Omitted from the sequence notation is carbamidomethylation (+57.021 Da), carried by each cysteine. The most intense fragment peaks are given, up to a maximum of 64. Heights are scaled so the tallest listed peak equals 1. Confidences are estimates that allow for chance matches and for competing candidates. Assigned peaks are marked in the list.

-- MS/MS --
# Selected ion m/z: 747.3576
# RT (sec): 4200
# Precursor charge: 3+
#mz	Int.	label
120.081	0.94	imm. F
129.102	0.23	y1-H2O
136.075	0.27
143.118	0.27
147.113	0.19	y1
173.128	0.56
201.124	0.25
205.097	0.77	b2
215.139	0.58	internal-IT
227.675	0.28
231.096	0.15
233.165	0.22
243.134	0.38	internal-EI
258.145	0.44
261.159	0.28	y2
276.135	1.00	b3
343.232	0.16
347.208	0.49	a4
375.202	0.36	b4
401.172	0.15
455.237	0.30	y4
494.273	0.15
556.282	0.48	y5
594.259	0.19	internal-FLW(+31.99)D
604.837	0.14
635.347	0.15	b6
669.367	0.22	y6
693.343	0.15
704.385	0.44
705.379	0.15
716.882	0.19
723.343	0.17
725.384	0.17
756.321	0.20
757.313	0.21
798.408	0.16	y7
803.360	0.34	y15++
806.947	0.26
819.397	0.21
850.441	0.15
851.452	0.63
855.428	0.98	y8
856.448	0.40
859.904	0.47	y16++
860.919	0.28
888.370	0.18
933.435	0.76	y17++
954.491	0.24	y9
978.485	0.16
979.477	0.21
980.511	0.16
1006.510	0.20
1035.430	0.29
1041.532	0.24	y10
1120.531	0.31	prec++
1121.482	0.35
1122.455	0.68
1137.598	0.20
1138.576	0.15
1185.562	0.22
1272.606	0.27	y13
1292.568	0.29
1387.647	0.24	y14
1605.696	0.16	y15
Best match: FGAVFLW(+31.99)DSGSSVGEITGHNK (prob. 90%)
Calculated monoisotopic mass: 2239.0546 Da
Backbone bonds with an ion: 16 of 20
Protein: WD repeat-containing protein 1 (WDR1, O75083)
Location: 127-147

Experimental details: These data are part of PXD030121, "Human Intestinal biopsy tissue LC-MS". Sampled organism(s): Homo sapiens. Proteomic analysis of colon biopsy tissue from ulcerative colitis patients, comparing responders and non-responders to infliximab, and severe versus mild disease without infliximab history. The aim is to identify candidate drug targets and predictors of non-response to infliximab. Recorded for this sample: material: colon biopsy tissue; clinical group: severe ulcerative colitis; treatment: none (no infliximab history). The proteins had been digested by trypsin. Fragment spectra were generated by HCD and measured on Orbitrap Exploris 480.